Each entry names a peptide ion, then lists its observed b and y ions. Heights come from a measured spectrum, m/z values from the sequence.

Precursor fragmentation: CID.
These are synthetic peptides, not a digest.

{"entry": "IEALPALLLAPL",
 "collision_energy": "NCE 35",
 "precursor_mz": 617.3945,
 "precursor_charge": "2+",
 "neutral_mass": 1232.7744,
 "peak_list": [[229.155, 4, "y2"], [243.134, 6, "b2"], [300.192, 6, "y3"], [314.171, 4, "b3"], [413.276, 49, "y4"], [427.255, 1, "b4"], [524.308, 3, "b5"], [526.360, 19, "y5"], [595.345, 100, "b6"], [639.444, 71, "y6"], [708.429, 22, "b7"], [710.481, 2, "y7"], [807.534, 2, "y8"], [821.513, 51, "b8"], [920.618, 13, "y9"], [934.597, 1, "b9"], [1005.634, 2, "b10"], [1102.687, 11, "b11"], [1120.698, 3, "y11"]]}

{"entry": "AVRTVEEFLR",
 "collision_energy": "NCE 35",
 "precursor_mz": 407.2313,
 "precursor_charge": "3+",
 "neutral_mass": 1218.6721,
 "peak_list": [[144.605, 1, "y2^2"], [171.113, 16, "b2"], [175.119, 47, "y1"], [214.634, 2, "b4^2"], [218.139, 15, "y3^2"], [264.169, 24, "b5^2"], [282.661, 8, "y4^2"], [288.203, 44, "y2"], [327.214, 7, "b3"], [328.690, 81, "b6^2"], [347.182, 18, "y5^2"], [393.211, 52, "b7^2"], [396.716, 3, "y6^2"], [428.262, 11, "b4"], [435.271, 93, "y3"], [447.240, 2, "y7^2"], [466.745, 12, "b8^2"], [523.287, 6, "b9^2"], [525.291, 92, "y8^2"], [527.330, 55, "b5"], [564.314, 100, "y4"], [574.825, 8, "y9^2"], [656.373, 28, "b6"], [693.357, 36, "y5"], [785.415, 10, "b7"], [932.484, 1, "b8"]]}

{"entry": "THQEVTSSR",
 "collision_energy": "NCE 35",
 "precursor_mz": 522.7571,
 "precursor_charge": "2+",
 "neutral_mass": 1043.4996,
 "peak_list": [[239.114, 52, "b2"], [349.183, 9, "y3"], [367.172, 10, "b3"], [450.231, 25, "y4"], [472.233, 14, "y8^2"], [496.215, 28, "b4"], [549.299, 10, "y5"], [595.283, 4, "b5"], [678.342, 26, "y6"], [696.331, 5, "b6"], [806.400, 100, "y7"]]}

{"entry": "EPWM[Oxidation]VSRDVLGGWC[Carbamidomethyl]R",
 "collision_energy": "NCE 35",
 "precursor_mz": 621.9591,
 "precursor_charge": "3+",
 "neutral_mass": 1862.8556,
 "peak_list": [[261.118, 2, "y3^2"], [318.140, 4, "y5^2"], [335.150, 3, "y2"], [374.682, 9, "y6^2"], [413.182, 2, "b3"], [451.713, 1, "b7^2"], [481.729, 1, "y8^2"], [509.227, 3, "b8^2"], [521.229, 11, "y3"], [558.761, 8, "b9^2"], [559.780, 7, "y9^2"], [560.217, 3, "b4"], [578.250, 26, "y4"], [603.296, 35, "y10^2"], [615.303, 6, "b10^2"], [635.272, 100, "y5"], [643.814, 7, "b11^2"], [652.830, 5, "y11^2"], [659.286, 2, "b5"], [672.324, 4, "b12^2"], [726.348, 5, "y12^2"], [746.318, 3, "b6"], [748.356, 40, "y6"], [765.364, 3, "b13^2"], [819.387, 6, "y13^2"], [845.379, 1, "b14^2"], [847.424, 2, "y7"], [867.914, 3, "y14^2"], [1116.514, 1, "b9"]]}

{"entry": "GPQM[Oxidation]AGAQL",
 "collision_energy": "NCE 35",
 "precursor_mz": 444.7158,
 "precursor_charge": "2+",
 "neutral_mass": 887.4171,
 "peak_list": [[132.102, 13, "y1"], [260.160, 30, "y2"], [283.140, 8, "b3"], [331.198, 46, "y3"], [388.219, 72, "y4"], [430.175, 57, "b4"], [459.256, 39, "y5"], [501.213, 99, "b5"], [558.234, 63, "b6"], [606.292, 21, "y6"], [629.271, 57, "b7"], [757.330, 100, "b8"]]}

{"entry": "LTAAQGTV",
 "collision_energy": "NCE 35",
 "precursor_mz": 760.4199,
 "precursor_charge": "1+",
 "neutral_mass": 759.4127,
 "peak_list": [[286.176, 3, "b3"], [357.213, 11, "b4"], [404.214, 33, "y4"], [475.251, 29, "y5"], [485.272, 66, "b5"], [542.293, 31, "b6"], [546.288, 33, "y6"], [643.341, 100, "b7"], [647.336, 4, "y7"]]}